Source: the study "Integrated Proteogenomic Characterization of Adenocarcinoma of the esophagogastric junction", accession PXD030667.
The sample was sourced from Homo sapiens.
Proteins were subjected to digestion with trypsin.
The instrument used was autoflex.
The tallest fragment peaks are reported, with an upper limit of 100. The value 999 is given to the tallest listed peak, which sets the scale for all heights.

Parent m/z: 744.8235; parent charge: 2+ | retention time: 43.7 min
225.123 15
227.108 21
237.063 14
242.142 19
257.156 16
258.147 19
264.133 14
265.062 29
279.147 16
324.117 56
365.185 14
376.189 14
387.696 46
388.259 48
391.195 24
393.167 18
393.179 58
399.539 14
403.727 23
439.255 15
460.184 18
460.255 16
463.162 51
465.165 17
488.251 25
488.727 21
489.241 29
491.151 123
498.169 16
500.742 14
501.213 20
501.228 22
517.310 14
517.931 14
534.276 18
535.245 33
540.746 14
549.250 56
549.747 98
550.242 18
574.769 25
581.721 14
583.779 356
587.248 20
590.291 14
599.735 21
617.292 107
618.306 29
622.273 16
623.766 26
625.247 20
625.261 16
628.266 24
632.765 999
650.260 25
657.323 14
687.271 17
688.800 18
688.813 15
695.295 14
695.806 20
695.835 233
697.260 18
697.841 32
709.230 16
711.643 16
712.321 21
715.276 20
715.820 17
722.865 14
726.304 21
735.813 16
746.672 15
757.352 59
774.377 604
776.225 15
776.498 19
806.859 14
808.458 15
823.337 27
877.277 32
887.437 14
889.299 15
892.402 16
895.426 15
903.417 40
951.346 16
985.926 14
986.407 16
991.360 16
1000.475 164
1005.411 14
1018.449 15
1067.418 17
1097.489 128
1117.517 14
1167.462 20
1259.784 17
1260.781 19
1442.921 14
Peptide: (-17.03)-QLPS(+79.97)PEPC(+57.02)EIQK - almost certain
Elemental formula: C61H98N15O24PS
Monoisotopic mass: 1487.6367 Da
Share of listed intensity explained: 64%
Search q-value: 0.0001
Protein match: Deubiquitinase MYSM1 (MYSM1, Q5VVJ2)
Organism: Homo sapiens
Neutral mass: 1487.632 Da
Order not fixed by the main ion series: Q1-L2, P7-E9, I10-K12
Marked peaks: y10^2 at 632.765 | y6 at 774.377 | y10-H3PO4^2 at 583.779 | prec-H3PO4^2 at 695.835 | y8 at 1000.475 | internal-PS(+79.97)PE at 491.151 | b6-H3PO4 at 617.292 | y6-NH3 at 757.352 | y3 at 388.259 | y6^2 at 387.696 | y7 at 903.417 | y9-H3PO4^2 at 535.245 | y10-H2O^2 at 623.766 | b5-H3PO4 at 488.251 | b4-H3PO4 at 391.195 | b6 at 715.276 | y9 at 1167.462 | y2-NH3 at 258.147 | b6-H2O at 697.260 | a6 at 687.271 | prec-H2O^2 at 735.813 | b2 at 225.123 | y8^2 at 500.742